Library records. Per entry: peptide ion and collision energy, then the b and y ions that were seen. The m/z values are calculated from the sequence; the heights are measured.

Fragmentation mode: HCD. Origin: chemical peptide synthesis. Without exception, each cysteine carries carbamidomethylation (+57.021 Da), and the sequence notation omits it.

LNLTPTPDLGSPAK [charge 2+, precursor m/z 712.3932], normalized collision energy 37
147.11	5	y1
218.15	3	y2
228.13	100	b2
315.20	32	y3
341.22	15	b3
392.71	4	y8(2+)
402.23	11	y4
442.27	4	b4
459.26	14	y5
491.76	1	y10(2+)
572.34	25	y6
687.37	4	y7
784.42	47	y8
885.47	7	y9
965.53	2	b9
982.52	46	y10
1083.57	8	y11
1196.65	2	y12

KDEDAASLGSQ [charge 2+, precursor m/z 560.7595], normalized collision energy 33
147.08	100	y1
234.11	39	y2
244.13	9	b2
291.13	17	y3
359.16	2	b7(2+)
373.17	4	b3
404.21	6	y4
415.70	1	b8(2+)
487.72	2	b10(2+)
488.20	7	b4
491.25	6	y5
559.24	7	b5
562.28	2	y6
630.27	15	b6
717.30	19	b7
830.39	20	b8
887.41	12	b9
974.44	9	b10

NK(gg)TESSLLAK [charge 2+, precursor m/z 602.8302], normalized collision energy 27
147.11	8	y1
218.15	15	y2
331.23	8	y3
357.19	43	b2
444.32	3	y4
458.24	8	b3
531.35	4	y5
545.81	44	y9(2+)
587.28	2	b4
618.38	14	y6
674.31	1	b5
747.42	24	y7
761.34	1	b6
848.47	100	y8
874.43	6	b7
987.51	6	b8
1058.55	5	b9
1090.61	2	y9

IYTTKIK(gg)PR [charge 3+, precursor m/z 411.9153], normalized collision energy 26
175.12	10	y1
272.17	12	y2
277.15	7	b2
378.25	26	y5(2+)
428.77	22	y6(2+)
479.30	100	y7(2+)
514.31	29	y3
560.83	84	y8(2+)
607.34	3	b5
627.39	47	y4
755.49	20	y5
856.54	10	y6

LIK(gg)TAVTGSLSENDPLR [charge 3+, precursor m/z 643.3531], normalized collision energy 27
175.12	6	y1
227.18	8	b2
288.20	2	y2
372.19	1	y6(2+)
385.26	37	y3
415.70	5	y7(2+)
421.26	4	b7(2+)
449.77	2	b8(2+)
469.31	6	b3
472.25	3	y8(2+)
493.29	5	b9(2+)
500.28	8	y4
544.27	1	y10(2+)
570.36	2	b4
593.35	1	b11(2+)
594.80	3	y11(2+)
614.33	29	y5
641.40	6	b5
740.47	19	b6
743.37	30	y6
830.40	100	y7
841.51	6	b7
851.44	7	y15(2+)
898.54	6	b8
907.98	1	y16(2+)
943.48	14	y8
985.57	15	b9
1030.52	7	y9
1087.54	11	y10
1098.65	2	b10
1188.59	5	y11
1287.65	1	y12

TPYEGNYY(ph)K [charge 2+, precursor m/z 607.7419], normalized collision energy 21
147.11	5	y1
199.11	21	b2
362.17	12	b3
390.14	5	y2
491.21	19	b4
508.69	74	y7(2+)
553.21	2	y3
557.22	100	y8(2+)
667.25	4	y4
724.27	42	y5
825.34	1	b7
853.31	22	y6
1016.38	43	y7
1068.37	5	b8
1113.43	4	y8

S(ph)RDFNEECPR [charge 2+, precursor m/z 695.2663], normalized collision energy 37
175.12	20	y1
272.17	31	y2
432.20	41	y3
561.24	40	y4
611.77	100	y9(2+)
690.29	22	y5
804.33	35	y6
951.40	58	y7
958.33	2	b7
1066.43	49	y8

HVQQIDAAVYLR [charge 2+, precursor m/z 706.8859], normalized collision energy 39
175.12	42	y1
237.13	100	b2
288.20	7	y2
365.19	7	b3
451.27	10	y3
493.25	7	b4
550.33	5	y4
606.34	2	b5
621.37	7	y5
692.41	59	y6
721.36	2	b6
792.40	2	b7
807.44	19	y7
863.44	3	b8
920.52	14	y8
962.51	1	b9
1048.58	17	y9
1176.64	37	y10
1275.71	15	y11

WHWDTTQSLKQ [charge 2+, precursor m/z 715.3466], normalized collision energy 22
147.08	16	y1
275.17	19	y2
324.15	85	b2
388.26	4	y3
475.29	7	y4
510.22	16	b3
622.31	36	y10(2+)
625.25	7	b4
642.31	11	b10(2+)
704.39	4	y6
726.30	4	b5
805.44	8	y7
827.35	2	b6
920.47	21	y8
955.41	6	b7
1042.44	9	b8
1106.55	100	y9
1155.52	32	b9
1243.61	3	y10
1283.62	11	b10

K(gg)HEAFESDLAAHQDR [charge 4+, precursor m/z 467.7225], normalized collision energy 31
175.12	15	y1
190.61	1	b2(2+)
255.13	3	b3(2+)
278.14	21	y4(2+)
290.15	6	y2
290.65	4	b4(2+)
313.65	23	y5(2+)
338.17	2	y9(3+)
349.17	37	y6(2+)
364.18	3	b5(2+)
380.20	6	b2
391.18	3	b9(3+)
405.71	46	y7(2+)
418.20	28	y3
428.70	3	b6(2+)
430.20	2	y11(3+)
463.23	31	y8(2+)
506.74	100	y9(2+)
509.25	3	b3
529.73	4	b8(2+)
542.58	23	y14(3+)
555.26	48	y4
571.27	39	y10(2+)
580.28	11	b4
626.30	53	y5
644.80	14	y11(2+)
680.32	10	y12(2+)
697.34	42	y6
727.35	8	b5
744.84	10	y13(2+)
810.42	9	y7
813.37	7	y14(2+)
856.39	2	b6
925.45	5	y8
1012.48	6	y9
1058.45	2	b8
1141.52	2	y10

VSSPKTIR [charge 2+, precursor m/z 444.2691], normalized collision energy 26
175.12	8	y1
187.11	16	b2
259.18	4	y4(2+)
274.14	2	b3
288.20	2	y2
307.70	65	y5(2+)
351.22	100	y6(2+)
389.25	14	y3
394.73	79	y7(2+)
517.35	8	y4
614.40	76	y5
701.43	42	y6
713.42	2	b7
788.46	33	y7

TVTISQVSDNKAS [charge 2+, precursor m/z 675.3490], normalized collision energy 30
177.09	6	y2
201.12	82	b2
302.17	64	b3
305.18	11	y3
415.26	11	b4
419.22	14	y4
502.29	8	b5
534.25	8	y5
575.29	10	y11(2+)
621.28	47	y6
630.35	4	b6
720.35	35	y7
729.41	6	b7
848.41	14	y8
935.44	100	y9
1045.52	6	b10
1048.53	25	y10
1149.57	71	y11